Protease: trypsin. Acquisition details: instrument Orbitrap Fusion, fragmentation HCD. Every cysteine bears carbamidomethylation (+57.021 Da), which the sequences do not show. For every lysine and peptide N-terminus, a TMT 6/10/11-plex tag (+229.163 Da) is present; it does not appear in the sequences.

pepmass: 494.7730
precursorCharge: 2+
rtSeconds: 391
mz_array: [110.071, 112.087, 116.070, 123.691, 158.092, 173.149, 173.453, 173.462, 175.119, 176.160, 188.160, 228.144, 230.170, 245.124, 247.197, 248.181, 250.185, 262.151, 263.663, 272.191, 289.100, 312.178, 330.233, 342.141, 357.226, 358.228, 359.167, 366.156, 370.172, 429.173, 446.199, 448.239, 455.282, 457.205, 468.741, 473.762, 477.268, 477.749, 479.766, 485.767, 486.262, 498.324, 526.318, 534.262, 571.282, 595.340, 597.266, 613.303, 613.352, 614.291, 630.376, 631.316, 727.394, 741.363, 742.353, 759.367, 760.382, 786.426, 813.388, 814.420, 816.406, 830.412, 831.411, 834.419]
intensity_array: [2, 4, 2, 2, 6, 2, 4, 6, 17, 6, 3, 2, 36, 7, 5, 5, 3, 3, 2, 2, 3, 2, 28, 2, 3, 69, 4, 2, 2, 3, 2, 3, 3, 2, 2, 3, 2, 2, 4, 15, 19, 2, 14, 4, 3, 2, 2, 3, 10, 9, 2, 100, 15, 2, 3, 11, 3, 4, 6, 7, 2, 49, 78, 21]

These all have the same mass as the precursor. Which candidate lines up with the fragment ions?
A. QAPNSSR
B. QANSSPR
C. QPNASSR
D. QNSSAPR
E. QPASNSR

The peptide is QPASNSR (E).

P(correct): 0.99
Labelled peaks:
y6 631.316
b1 358.228
whole tag 230.170
a1 330.233
parent-17^2 486.262
y1 175.119
parent-18^2 485.767
b5 727.394
b3 526.318
b4 613.352
y6-17 614.291
b6 814.420
y2-17 245.124
y1-17 158.092
imm(R-17) 112.087
a6 786.426
y3-17 359.167
y5 534.262
y2 262.151
y6-18 613.303
b2 455.282
a3 498.324
b4-18 595.340
int(PASN) 370.172
y4-17 446.199
int(PASNS) 457.205